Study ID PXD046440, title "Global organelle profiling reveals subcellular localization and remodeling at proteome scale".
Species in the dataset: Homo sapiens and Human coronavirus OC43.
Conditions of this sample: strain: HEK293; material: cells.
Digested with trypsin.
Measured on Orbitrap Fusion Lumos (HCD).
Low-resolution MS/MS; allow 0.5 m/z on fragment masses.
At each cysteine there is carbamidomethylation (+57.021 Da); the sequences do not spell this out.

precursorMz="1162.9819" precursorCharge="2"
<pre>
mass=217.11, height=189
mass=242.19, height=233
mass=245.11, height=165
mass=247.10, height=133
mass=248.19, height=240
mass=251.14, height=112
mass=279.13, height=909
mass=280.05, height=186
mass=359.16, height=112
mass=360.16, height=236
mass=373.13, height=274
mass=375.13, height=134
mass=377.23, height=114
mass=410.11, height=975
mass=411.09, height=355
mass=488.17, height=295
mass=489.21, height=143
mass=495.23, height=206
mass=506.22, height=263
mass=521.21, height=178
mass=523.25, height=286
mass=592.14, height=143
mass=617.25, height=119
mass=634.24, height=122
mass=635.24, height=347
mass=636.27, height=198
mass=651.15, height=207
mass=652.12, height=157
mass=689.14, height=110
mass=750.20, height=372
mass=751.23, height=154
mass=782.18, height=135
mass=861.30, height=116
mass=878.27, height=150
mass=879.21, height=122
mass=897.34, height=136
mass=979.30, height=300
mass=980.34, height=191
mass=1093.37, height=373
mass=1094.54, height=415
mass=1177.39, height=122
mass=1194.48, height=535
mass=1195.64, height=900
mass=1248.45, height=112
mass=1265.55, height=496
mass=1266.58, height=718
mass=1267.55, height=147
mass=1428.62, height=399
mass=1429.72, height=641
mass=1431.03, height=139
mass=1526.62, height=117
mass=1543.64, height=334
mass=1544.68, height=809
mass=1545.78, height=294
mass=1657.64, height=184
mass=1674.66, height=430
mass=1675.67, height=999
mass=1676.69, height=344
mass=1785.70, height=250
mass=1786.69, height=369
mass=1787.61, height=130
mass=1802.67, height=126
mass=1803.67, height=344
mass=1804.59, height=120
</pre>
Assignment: YDMLQMDYATNTQDEEETK (0.99)
Modified residues: none; Monoisotopic mass: 2323.9461 Da; Error: +1.4 ppm; Intensity explained: 53%; Bonds covered: 16 of 18; Protein: Poly [ADP-ribose] polymerase 2 (PARP2, Q9UGN5); Location: 201-219; Species: Homo sapiens; Residues the ladder does not order: Y1-D2, T18-K19
Peak assignments:
| m/z | ion |
|---|---|
| 410.11 | b3 |
| 279.13 | b2 |
| 1194.48 | y10 |
| 1265.55 | y11 |
| 1674.66 | y14 |
| 1428.62 | y12 |
| 1093.37 | y9 |
| 750.20 | y6 |
| 411.09 | b3 M+1 |
| 635.24 | y5 |
| 1543.64 | y13 |
| 979.30 | y8 |
| 488.17 | y4-H2O |
| 523.25 | b4 |
| 506.22 | y4 |
| 1785.70 | y15-NH3 |
| 248.19 | y2 |
| 360.16 | y3-NH3 |
| 651.15 | b5 |
| 495.23 | a4 |
| 980.34 | y8 M+1 |
| 1657.64 | y14-NH3 |
| 751.23 | y6 M+1 |
| 878.27 | y7 |
| 897.34 | b7 |
| 782.18 | b6 |
| 1802.67 | y15 |
| 634.24 | b5-NH3 |
| 1177.39 | y10-NH3 |
| 617.25 | y5-H2O |
| 1526.62 | y13-NH3 |
| 861.30 | y7-NH3 |
| 377.23 | y3 |
| 1248.45 | y11-NH3 |
| 251.14 | a2 |
| 359.16 | y3-H2O |